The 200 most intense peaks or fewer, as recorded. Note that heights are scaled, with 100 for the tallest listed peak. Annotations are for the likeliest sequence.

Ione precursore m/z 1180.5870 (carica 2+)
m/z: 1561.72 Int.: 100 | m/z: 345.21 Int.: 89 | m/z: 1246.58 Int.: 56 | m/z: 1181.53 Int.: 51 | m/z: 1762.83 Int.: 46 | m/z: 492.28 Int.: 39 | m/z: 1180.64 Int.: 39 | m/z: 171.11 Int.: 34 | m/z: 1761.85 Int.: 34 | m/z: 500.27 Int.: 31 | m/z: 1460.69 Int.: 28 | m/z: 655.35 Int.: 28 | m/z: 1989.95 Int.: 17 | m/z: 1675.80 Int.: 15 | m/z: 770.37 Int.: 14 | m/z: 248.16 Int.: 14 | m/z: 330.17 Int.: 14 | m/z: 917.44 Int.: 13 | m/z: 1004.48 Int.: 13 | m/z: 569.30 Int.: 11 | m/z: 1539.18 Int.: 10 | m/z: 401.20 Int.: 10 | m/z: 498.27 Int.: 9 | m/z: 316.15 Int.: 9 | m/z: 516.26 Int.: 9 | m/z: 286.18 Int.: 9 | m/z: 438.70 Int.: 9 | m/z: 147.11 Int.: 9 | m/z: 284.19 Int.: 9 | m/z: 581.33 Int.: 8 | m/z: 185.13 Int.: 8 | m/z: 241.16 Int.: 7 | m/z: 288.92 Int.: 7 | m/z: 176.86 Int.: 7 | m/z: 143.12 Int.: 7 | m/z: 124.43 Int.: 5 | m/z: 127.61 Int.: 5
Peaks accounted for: 147.11 is y1, 248.16 is y2, 345.21 is y3, 492.28 is y4, 655.35 is y5, 770.37 is y6, 917.44 is y7, 1004.48 is y8, 1246.58 is y10, 1460.69 is y12, 1561.72 is y13, 1761.85 is y15, 171.11 is b2, 284.19 is b3, 500.27 is b5, 581.33 is b6-H2O, 143.12 is a2, 185.13 is int AL, 286.18 is int ALT, 316.15 is int TDV, 330.17 is int LTD, 401.20 is int ALTD
Rank 1: VALTDVSLTDVNQSFDYFPTK (99%)
Precursor mass error: +0.5 ppm | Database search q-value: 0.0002 | Protein: Uncharacterized protein LOC113500100 (LOC113500100, A0A7E5W8P0) | Precursor neutral mass: 2359.159 Da | Residues the ladder does not order: V1-A2, T4-D5, S7-L8, D10-V11, N12-Q13

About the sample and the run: Organisms in this study: Spodoptera frugiperda and Trichoplusia ni. The sample: strain: High Five; material: cells; extract: tryptic peptides, high pH reversed-phase prefractionated; method: MaxQuant Andromeda peak list, HCD FTMS. Proteins were proteolysed with trypsin. Fragment m/z values are singly charged equivalents where a charge could be assigned, and as recorded otherwise.